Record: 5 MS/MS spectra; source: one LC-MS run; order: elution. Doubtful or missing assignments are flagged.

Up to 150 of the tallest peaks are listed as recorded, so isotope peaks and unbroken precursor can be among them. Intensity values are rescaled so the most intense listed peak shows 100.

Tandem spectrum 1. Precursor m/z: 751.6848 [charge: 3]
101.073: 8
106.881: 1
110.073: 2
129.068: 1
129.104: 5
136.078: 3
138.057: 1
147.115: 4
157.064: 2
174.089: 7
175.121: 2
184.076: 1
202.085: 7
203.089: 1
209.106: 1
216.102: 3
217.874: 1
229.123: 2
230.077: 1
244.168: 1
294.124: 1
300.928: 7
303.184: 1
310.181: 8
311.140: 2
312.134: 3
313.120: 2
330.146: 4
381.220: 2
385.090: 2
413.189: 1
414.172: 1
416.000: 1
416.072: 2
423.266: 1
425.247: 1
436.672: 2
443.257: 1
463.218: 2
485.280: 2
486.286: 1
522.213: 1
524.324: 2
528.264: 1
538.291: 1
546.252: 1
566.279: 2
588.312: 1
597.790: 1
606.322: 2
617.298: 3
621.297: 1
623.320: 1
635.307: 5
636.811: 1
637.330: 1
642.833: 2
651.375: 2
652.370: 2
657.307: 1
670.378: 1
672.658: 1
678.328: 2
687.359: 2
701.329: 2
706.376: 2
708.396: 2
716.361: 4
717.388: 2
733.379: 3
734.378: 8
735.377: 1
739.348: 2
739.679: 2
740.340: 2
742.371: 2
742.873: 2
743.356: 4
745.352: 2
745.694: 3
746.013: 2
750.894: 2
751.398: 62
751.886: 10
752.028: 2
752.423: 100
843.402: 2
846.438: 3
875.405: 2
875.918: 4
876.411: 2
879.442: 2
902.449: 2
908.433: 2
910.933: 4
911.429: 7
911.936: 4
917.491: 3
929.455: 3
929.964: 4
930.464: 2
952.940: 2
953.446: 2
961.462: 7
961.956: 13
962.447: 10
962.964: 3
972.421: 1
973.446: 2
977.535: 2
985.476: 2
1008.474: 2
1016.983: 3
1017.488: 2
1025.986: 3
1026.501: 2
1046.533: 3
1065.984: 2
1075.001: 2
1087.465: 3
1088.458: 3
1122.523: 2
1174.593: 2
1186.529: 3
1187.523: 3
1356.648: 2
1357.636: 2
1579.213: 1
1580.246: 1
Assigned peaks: nothing assigned
Peptide candidates: no peptide assigned
Neutral mass: 2252.033 Da

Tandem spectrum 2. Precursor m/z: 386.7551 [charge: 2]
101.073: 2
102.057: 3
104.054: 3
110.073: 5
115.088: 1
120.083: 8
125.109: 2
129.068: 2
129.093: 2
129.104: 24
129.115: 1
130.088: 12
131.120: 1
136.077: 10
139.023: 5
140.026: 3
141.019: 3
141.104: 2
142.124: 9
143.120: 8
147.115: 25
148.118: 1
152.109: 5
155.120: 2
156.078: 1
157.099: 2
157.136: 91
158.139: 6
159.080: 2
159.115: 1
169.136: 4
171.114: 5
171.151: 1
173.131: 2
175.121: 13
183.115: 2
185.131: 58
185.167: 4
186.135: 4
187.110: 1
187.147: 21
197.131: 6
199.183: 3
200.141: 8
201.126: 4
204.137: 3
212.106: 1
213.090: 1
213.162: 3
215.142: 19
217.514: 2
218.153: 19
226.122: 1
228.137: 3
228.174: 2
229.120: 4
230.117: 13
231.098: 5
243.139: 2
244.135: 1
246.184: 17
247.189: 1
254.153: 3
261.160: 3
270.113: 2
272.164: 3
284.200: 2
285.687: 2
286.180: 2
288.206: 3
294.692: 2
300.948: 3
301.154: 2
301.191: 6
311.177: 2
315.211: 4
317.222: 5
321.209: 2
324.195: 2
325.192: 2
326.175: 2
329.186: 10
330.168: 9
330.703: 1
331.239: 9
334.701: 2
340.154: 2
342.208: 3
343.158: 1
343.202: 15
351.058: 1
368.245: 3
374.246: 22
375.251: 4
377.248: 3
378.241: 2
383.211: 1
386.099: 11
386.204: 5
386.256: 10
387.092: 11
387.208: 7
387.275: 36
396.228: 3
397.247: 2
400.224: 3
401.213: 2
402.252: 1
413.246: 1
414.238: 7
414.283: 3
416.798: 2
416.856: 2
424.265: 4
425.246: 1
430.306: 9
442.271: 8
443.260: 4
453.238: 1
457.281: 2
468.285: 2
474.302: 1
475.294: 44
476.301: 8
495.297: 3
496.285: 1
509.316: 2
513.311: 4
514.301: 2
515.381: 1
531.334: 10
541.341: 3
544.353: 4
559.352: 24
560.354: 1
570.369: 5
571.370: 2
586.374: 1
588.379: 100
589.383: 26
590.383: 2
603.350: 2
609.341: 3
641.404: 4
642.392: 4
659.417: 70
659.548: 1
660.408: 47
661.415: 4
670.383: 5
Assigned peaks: 101.073 internal GA-CO, 129.068 internal GA, 129.104 y1-H2O, 130.088 y1-NH3, 143.120 internal AV-CO, 147.115 y1, 148.118 y1 M+1, 157.136 a2, 158.139 a2 M+1, 159.080 internal TG, 171.114 internal AV, 185.131 b2, 186.135 b2 M+1, 187.147 internal LT-CO, 197.131 internal LT-H2O, 212.106 internal TGA-H2O, 215.142 internal LT, 228.137 internal GAV, 228.174 y2-H2O, 230.117 internal TGA, 246.184 y2, 247.189 y2 M+1, 254.153 internal LTG-H2O, 272.164 internal LTG, 285.687 y6-H2O 2+, 286.180 y6-NH3 2+, 294.692 y6 2+, 317.222 y3, 321.209 y7-H2O 2+, 329.186 internal TGAV, 343.202 internal ALTG, 374.246 y4, 375.251 y4 M+1, 378.241 prec-NH3 2+, 457.281 y5-H2O, 475.294 y5, 476.301 y5 M+1, 509.316 b6-H2O, 570.369 y6-H2O, 571.370 y6-H2O M+1, 588.379 y6, 589.383 y6 M+1, 590.383 y6 M+2, 641.404 y7-H2O, 642.392 y7-NH3, 659.417 y7
Peptide candidates: {"LALTGAVK": "confident, 98%"}
Chemical formula: C35H65N9O10 | Cleavages seen: 7 of 7 | Neutral mass: 771.496 Da | Stretches of unproven order: none

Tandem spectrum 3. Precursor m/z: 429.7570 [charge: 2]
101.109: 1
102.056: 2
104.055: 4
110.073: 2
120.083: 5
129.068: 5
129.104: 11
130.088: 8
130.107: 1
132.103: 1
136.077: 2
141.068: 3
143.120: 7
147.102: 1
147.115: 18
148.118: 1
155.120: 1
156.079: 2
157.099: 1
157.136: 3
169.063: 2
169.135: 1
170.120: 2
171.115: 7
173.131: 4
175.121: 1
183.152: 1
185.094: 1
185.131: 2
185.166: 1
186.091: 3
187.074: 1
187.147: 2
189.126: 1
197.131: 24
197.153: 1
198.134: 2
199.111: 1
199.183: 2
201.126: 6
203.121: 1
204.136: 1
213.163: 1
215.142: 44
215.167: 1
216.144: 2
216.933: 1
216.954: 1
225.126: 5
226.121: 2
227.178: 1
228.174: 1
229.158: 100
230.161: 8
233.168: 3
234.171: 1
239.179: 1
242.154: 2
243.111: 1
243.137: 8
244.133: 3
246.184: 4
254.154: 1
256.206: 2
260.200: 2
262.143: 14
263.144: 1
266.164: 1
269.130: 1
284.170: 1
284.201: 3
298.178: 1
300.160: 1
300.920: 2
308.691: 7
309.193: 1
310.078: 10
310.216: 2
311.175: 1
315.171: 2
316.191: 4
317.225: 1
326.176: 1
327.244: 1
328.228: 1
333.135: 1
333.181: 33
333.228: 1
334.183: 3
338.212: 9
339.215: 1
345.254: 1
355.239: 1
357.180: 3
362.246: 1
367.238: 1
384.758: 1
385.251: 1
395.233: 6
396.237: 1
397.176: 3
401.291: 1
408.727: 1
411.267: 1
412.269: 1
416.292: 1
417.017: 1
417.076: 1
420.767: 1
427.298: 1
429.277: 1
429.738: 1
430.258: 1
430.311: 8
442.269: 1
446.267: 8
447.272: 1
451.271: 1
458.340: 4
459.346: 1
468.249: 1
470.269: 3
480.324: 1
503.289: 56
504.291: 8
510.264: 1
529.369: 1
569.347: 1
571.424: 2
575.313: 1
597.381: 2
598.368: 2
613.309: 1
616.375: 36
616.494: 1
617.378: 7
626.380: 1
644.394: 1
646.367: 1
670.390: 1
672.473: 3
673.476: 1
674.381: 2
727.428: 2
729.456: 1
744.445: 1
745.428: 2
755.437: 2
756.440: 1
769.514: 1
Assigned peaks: 101.109 imm(K), 102.056 a1, 129.104 y1-H2O, 130.088 y1-NH3, 130.107 y1-H2O M+1, 143.120 internal LG-CO, 147.115 y1, 148.118 y1 M+1, 157.136 internal IA-CO, 171.115 internal LG, 185.131 internal IA, 187.074 internal AD, 199.183 internal IL-CO, 215.142 a2, 216.144 a2 M+1, 225.126 b2-H2O, 227.178 internal IL, 242.154 internal GIA, 243.137 b2, 244.133 y2-H2O, 262.143 y2, 263.144 y2 M+1, 284.201 internal ILG, 300.160 internal IAD, 308.691 y6 2+, 309.193 y6 2+ M+1, 315.171 y3-H2O, 328.228 a3, 333.181 y3, 334.183 y3 M+1, 338.212 b3-H2O, 339.215 b3-H2O M+1, 355.239 internal LGIA, 357.180 internal GIAD, 395.233 b4-H2O, 396.237 b4-H2O M+1, 446.267 y4, 447.272 y4 M+1, 503.289 y5, 504.291 y5 M+1, 598.368 y6-H2O, 616.375 y6, 617.378 y6 M+1, 729.456 y7
Peptide candidates: {"EILGIADK": "confident, 99%"}
Chemical formula: C38H67N9O13 | Cleavages seen: 7 of 7 | Neutral mass: 857.499 Da | Stretches of unproven order: none
Looks chimeric with: ANTLLVVK/2 at m/z 429.28, with 186.091 b2, 246.184 y2, 345.254 y3, 458.340 y4, 571.424 y5, 672.473 y6

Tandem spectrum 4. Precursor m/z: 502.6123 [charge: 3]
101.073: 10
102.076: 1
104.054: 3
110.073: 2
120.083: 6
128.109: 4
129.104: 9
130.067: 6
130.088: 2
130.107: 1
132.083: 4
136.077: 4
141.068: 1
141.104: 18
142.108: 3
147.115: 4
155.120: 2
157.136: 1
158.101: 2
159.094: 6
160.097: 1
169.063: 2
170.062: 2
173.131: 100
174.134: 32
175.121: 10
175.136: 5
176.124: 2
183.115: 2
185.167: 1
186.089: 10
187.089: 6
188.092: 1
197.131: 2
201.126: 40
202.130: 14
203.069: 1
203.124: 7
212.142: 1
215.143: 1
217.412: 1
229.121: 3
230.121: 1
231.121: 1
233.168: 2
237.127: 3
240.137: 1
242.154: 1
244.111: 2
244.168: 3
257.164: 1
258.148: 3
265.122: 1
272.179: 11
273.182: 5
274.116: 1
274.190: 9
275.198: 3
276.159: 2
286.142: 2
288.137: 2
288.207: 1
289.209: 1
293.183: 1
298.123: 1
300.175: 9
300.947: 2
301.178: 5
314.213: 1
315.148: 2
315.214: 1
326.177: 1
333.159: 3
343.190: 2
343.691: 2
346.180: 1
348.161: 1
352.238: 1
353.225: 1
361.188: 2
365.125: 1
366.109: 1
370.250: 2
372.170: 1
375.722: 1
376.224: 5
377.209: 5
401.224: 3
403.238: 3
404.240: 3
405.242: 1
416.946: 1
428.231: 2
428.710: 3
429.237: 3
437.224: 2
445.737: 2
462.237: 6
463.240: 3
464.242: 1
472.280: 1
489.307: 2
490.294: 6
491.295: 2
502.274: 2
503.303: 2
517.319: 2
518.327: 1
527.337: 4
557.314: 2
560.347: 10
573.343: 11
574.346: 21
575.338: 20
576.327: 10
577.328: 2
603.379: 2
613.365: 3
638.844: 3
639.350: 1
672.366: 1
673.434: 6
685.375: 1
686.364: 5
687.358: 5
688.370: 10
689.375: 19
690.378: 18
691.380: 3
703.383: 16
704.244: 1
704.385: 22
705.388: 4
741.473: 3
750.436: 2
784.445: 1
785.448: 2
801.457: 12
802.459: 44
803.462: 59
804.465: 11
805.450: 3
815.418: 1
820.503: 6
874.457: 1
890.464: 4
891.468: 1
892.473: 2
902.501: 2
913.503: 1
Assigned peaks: nothing assigned
Peptide candidates: unidentified
Neutral mass: 1504.815 Da

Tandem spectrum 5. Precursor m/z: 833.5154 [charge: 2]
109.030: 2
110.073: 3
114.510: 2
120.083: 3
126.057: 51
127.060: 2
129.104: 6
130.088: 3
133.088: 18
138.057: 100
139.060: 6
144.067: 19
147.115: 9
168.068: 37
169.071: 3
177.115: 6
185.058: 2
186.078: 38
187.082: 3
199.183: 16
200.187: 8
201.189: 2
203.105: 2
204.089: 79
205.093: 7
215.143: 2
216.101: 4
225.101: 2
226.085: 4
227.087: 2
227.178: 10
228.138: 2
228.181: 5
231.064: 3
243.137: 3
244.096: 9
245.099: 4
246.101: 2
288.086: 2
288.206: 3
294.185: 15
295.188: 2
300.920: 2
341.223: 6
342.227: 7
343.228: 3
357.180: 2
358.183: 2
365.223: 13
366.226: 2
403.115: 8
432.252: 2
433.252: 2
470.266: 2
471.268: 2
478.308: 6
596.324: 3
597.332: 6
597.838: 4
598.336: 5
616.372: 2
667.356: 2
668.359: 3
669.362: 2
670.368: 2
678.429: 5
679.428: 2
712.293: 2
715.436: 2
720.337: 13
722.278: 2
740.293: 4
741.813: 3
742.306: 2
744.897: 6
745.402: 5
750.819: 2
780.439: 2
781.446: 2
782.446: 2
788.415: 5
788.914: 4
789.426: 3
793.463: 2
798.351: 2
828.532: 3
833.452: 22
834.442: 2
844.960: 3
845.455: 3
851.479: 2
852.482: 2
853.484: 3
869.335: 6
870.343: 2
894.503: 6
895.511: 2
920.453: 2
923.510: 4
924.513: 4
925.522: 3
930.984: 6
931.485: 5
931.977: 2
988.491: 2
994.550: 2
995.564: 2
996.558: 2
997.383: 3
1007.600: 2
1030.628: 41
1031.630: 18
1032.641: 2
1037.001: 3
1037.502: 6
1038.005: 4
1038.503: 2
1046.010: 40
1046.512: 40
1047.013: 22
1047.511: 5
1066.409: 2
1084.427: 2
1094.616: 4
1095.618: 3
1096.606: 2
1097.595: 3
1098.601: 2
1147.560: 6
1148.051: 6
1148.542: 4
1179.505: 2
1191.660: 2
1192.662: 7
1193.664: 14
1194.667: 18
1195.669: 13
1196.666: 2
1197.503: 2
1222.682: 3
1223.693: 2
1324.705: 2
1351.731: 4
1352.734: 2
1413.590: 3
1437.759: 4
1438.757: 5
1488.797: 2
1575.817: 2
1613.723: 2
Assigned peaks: nothing assigned
Peptide candidates: no peptide assigned
Neutral mass: 1665.016 Da

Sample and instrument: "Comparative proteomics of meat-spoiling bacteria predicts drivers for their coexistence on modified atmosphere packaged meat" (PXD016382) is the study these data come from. Sample conditions: material: bacterial cells; medium: meat simulation medium; time: exponential growth phase. The digestion used trypsin. Instrument and fragmentation method: Q Exactive HF-X, HCD.